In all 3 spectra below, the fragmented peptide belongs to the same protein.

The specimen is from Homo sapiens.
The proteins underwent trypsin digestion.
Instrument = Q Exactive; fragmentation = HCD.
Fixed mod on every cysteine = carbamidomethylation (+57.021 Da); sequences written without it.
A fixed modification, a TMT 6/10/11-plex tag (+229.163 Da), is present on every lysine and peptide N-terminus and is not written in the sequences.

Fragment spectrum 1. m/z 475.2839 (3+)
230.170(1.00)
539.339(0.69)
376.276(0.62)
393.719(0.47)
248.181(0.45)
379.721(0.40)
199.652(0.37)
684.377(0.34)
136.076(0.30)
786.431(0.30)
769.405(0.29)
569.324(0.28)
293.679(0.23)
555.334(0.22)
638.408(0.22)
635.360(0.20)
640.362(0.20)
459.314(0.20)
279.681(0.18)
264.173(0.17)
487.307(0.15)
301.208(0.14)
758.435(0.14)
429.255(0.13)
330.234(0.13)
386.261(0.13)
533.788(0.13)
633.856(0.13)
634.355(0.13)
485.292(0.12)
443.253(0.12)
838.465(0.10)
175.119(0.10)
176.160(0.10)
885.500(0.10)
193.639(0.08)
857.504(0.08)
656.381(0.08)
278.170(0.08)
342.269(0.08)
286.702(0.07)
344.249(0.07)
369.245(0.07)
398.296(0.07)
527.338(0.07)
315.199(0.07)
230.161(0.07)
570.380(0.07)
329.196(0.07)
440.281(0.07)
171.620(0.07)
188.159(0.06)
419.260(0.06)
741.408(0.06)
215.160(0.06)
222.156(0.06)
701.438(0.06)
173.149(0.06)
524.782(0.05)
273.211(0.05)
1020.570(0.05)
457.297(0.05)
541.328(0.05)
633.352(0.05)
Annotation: 376.276 is y1, 539.339 is y2, 638.408 is y3, 193.639 is b1^2, 293.679 is b3^2, 329.196 is b4^2, 786.431 is b5, 393.719 is b5^2, 885.500 is b6, 443.253 is b6^2, 524.782 is b7^2, 440.281 is b2-17, 569.324 is b3-17, 640.362 is b4-17, 769.405 is b5-17, 758.435 is a5, 857.504 is a6, 136.076 is Y immonium, 230.170 is intact tag
Assignment: RAEAEVYK
Estimated probability: 0.99

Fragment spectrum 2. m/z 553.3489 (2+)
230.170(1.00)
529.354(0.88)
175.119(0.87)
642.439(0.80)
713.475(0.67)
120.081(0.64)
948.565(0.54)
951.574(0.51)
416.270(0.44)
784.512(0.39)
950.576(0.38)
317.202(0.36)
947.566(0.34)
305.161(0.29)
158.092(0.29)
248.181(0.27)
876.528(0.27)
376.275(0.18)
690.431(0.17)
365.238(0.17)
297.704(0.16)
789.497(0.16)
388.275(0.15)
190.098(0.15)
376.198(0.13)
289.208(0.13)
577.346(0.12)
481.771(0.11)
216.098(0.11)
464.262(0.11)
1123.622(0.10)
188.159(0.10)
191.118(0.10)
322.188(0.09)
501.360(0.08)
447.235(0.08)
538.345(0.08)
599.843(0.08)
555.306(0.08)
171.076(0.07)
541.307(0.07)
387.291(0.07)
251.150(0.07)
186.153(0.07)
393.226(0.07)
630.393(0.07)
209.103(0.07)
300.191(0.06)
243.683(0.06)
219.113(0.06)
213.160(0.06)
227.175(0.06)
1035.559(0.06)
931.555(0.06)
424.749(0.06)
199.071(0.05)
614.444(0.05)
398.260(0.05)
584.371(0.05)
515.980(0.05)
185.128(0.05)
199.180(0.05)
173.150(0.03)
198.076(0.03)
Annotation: 175.119 is y1, 322.188 is y2, 393.226 is y3, 464.262 is y4, 577.346 is y5, 690.431 is y6, 789.497 is y7, 317.202 is b1, 416.270 is b2, 529.354 is b3, 642.439 is b4, 713.475 is b5, 784.512 is b6, 158.092 is y1-17, 305.161 is y2-17, 376.198 is y3-17, 447.235 is y4-17, 398.260 is b2-18, 289.208 is a1, 388.275 is a2, 501.360 is a3, 614.444 is a4, 185.128 is int. LA, 191.118 is int. AF-28, 199.180 is int. LL-28, 213.160 is int. VL, 219.113 is int. AF, 227.175 is int. LL, 120.081 is F immonium, 230.170 is intact tag
Assignment: SVLLAAFR
Estimated probability: 0.99

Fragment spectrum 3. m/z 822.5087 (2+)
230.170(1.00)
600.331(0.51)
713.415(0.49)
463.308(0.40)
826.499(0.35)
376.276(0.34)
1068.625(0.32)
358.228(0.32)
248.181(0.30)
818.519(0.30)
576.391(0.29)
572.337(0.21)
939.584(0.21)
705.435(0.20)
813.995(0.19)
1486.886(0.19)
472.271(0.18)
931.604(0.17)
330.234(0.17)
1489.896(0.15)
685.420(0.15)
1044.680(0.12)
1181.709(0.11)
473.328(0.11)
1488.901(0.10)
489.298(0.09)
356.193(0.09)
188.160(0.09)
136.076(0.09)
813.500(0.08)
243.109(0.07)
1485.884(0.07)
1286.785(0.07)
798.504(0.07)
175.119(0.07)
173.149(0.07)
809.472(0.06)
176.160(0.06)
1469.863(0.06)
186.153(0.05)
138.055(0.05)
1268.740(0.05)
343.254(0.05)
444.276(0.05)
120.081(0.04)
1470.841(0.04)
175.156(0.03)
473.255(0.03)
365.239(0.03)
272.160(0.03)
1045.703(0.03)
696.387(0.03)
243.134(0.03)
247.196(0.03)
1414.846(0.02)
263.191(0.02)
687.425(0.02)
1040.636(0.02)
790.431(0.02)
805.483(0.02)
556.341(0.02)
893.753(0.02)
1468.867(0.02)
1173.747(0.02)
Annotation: 376.276 is y1, 463.308 is y2, 576.391 is y3, 705.435 is y4, 818.519 is y5, 931.604 is y6, 1044.680 is y7, 1286.785 is y9, 358.228 is b1, 472.271 is b2, 600.331 is b3, 713.415 is b4, 826.499 is b5, 939.584 is b6, 1068.625 is b7, 1181.709 is b8, 1268.740 is b9, 687.425 is y4-18, 696.387 is b4-17, 809.472 is b5-17, 330.234 is a1, 444.276 is a2, 572.337 is a3, 685.420 is a4, 798.504 is a5, 1040.636 is a7, 813.500 is precursor-18^2, 813.995 is precursor-17^2, 243.109 is int. NQ, 243.134 is int. LE, 356.193 is int. NQL, 230.170 is intact tag
Assignment: QNQLILEISK
Estimated probability: 0.99

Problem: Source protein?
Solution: A-kinase anchor protein 9 (AKAP9, Q99996).